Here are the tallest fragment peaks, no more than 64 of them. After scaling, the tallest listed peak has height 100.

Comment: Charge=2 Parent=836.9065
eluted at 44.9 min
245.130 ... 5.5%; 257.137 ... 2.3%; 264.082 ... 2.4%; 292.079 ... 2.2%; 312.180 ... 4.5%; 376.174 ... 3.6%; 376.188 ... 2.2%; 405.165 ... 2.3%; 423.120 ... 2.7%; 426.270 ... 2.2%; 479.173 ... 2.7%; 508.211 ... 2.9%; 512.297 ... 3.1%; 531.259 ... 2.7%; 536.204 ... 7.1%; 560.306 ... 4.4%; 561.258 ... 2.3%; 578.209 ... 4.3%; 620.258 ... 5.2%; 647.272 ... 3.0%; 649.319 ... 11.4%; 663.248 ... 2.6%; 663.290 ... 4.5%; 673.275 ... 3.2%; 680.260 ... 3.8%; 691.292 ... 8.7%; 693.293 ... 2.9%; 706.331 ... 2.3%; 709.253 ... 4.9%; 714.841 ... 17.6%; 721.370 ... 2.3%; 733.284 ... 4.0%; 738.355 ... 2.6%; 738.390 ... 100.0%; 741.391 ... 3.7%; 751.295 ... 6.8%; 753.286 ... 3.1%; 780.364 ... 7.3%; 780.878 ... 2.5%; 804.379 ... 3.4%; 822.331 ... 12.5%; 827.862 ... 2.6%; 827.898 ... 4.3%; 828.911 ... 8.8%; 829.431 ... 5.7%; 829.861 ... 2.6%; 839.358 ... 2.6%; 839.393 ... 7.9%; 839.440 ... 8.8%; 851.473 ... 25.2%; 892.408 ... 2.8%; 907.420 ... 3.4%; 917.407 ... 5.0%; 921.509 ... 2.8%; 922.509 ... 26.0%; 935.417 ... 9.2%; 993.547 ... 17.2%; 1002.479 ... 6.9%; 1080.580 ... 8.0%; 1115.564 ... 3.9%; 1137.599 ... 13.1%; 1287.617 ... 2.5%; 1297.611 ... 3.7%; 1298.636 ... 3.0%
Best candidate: LMMC[+57.0215]GSAALPESIHR
Confidence: 0.99
Mods: carbamidomethylation on C4; Calculated monoisotopic mass: 1671.7895 Da; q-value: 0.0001; Precursor neutral mass: 1671.798 Da
Labelled peaks: b2 245.13; int(MC[+57.0215]-CO) 264.08; int(MC[+57.0215]) 292.08; y2 312.18; b3 376.17; int(MMC[+57.0215]) 423.12; a4 508.21; y4 512.30; b4 536.20; y11-H2O²⁺ 560.31; y12²⁺ 649.32; b6 680.26; y13-NH3²⁺ 706.33; y13²⁺ 714.84; y6-NH3 721.37; b7-H2O 733.28; y6 738.39; b7 751.30; y14²⁺ 780.36; b8 822.33; prec-H2O²⁺ 827.90; y7 851.47; a9 907.42; b9-H2O 917.41; y8 922.51; b9 935.42; y9 993.55; y10 1080.58; y11 1137.60

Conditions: Derived from Adineta vaga. The proteins underwent trypsin digestion. The instrument in this experiment was timsTOF Pro.